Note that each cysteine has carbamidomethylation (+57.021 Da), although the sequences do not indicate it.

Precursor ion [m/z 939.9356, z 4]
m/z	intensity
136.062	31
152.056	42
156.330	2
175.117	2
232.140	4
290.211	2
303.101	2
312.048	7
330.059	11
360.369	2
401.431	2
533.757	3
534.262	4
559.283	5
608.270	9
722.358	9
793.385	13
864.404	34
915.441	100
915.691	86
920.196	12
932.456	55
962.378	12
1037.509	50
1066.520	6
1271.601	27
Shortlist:
  [+42.0106]-MEPAPARS[+79.9663]PRPQQDPARPQEPTMPPPETPSEGR [weak]
Neutral mass: 3755.713 Da
Peak labels: 175.117 = y1 | 232.140 = y2 | 303.101 = b2 | 533.757 = y10++ | 534.262 = y10++ iso1 | 559.283 = b10-H3PO4++ | 608.270 = b10++ | 722.358 = internal PRPQQD | 793.385 = b14-H3PO4++ | 864.404 = b8-H3PO4 | 915.441 = prec-H3PO4++++ | 915.691 = prec-H3PO4++++ iso1 | 932.456 = y25+++ | 962.378 = b8 | 1037.509 = y19++ | 1066.520 = y10 | 1271.601 = y23++

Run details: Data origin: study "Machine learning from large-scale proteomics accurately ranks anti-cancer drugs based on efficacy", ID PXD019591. Species of origin: Homo sapiens. Sample details: material: cancer cell line. Protease used: trypsin. Spectrometer: Q Exactive Plus.